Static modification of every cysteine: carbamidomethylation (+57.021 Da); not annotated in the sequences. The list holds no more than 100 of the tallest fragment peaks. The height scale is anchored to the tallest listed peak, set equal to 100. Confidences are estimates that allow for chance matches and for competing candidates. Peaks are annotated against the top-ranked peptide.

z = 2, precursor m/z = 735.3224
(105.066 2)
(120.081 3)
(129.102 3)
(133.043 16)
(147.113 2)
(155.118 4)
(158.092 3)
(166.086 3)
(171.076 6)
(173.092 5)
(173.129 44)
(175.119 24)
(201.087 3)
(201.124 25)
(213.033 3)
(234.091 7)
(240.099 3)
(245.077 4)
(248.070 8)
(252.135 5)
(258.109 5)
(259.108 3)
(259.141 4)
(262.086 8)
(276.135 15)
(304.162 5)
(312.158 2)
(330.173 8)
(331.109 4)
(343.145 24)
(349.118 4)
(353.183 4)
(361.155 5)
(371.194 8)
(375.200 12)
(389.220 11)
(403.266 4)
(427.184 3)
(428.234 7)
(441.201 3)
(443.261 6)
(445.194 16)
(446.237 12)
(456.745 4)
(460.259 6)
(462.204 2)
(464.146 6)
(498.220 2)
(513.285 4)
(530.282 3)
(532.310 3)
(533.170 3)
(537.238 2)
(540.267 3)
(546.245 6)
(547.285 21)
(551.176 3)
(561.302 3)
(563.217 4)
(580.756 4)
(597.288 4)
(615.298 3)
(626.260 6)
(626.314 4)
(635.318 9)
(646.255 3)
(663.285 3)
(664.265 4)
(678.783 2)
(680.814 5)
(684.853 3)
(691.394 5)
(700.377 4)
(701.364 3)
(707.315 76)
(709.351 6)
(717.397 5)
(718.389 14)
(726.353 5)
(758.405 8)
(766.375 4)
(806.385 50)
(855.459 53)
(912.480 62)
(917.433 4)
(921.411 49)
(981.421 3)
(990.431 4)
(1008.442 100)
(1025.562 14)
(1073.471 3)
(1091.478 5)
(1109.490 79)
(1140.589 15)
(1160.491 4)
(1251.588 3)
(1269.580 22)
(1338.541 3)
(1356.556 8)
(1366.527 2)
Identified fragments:
- 175.119: y1
- 304.162: y2
- 375.200: y3
- 446.237: y4
- 547.285: y5
- 707.315: y6
- 806.385: y7
- 921.411: y8
- 1008.442: y9
- 1109.490: y10
- 1356.556: y12
- 678.783: y12++
- 201.124: b2
- 361.155: b3
- 462.204: b4
- 664.265: b6
- 158.092: y1-NH3
- 990.431: y9-H2O
- 1091.478: y10-H2O
- 546.245: y10-H2O++
- 626.260: y11-H2O++
- 1338.541: y12-H2O
- 343.145: b3-H2O
- 646.255: b6-H2O
- 173.129: a2
- 173.092: internal TA
- 201.087: internal AE
- 234.091: internal CT-CO
- 248.070: internal SC
- 262.086: internal CT
- 331.109: internal SCT-H2O
- 349.118: internal SCT
- 464.146: internal CTSD
- 133.043: immonium C(cam)
Leading candidate: LSCTSDVCTAAER - near certain
Mods: only the fixed ones; Matched intensity: 58%; Bonds covered: 12 of 12; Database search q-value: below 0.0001; Protein: Endoplasmic reticulum transmembrane protein (KIW84_010763, A0A9D4YNS5); Protein positions: 67-79; Taxon: Pisum sativum; Stretches of unproven order: none
Probable co-eluting peptide: TVEDLGPPEEAGKK, 2+, precursor 735.38. Ions: y1 147.113, y4 403.266, b4 445.194, y5 532.310, b6 615.298, y7 758.405, y8 855.459, y9 912.480, y10 1025.562, y11 1140.589

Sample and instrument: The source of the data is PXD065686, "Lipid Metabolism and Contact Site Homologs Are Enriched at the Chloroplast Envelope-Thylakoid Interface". The material is from Lathyrus oleraceus. Sample conditions: material: chloroplast membrane fraction; extract: sucrose gradient membrane fraction, in-gel tryptic digest. The digesting enzyme was trypsin. The data come from Orbitrap Eclipse.